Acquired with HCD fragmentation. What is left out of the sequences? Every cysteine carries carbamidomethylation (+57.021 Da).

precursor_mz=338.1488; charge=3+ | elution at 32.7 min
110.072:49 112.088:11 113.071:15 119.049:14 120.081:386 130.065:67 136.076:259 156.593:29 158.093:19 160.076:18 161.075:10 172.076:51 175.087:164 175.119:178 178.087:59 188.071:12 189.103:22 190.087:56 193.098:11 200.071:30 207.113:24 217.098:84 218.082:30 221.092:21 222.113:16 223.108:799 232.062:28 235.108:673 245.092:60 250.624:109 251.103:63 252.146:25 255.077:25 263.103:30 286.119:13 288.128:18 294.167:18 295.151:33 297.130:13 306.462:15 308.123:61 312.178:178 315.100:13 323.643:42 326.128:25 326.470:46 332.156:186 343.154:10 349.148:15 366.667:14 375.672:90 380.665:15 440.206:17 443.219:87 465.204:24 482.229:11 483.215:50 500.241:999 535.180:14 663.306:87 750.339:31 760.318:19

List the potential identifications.
#1 DFSYGMHR (99%)

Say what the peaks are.
110.072 (H immonium); 112.088 (R-17 immonium); 120.081 (F immonium); 136.076 (Y immonium); 156.593 (y2(2+)); 158.093 (y1-17); 175.119 (y1); 193.098 (YG-28 internal); 221.092 (YG internal); 222.113 (y3(2+)); 223.108 (SY-28 internal); 235.108 (a2); 245.092 (b2-18); 250.624 (y4(2+)); 251.103 (SY internal); 263.103 (b2); 294.167 (y2-18); 295.151 (y2-17); 308.123 (SYG internal); 312.178 (y2); 323.643 (y5-17(2+)); 326.128 (GMH internal); 332.156 (y5(2+)); 366.667 (y6-18(2+)); 375.672 (y6(2+)); 443.219 (y3); 482.229 (y4-18); 483.215 (y4-17); 500.241 (y4); 663.306 (y5); 750.339 (y6)

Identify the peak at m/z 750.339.
m/z 750.339 is assigned as y6, that is, the last 6 residues (SYGMHR), charge 1+.

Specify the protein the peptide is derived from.
Methionine-R-sulfoxide reductase B3 (MSRB3, Q8IXL7), residues 123 to 130.

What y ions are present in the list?
y1, y2, y3, y4, y5 and y6.

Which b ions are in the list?
b2.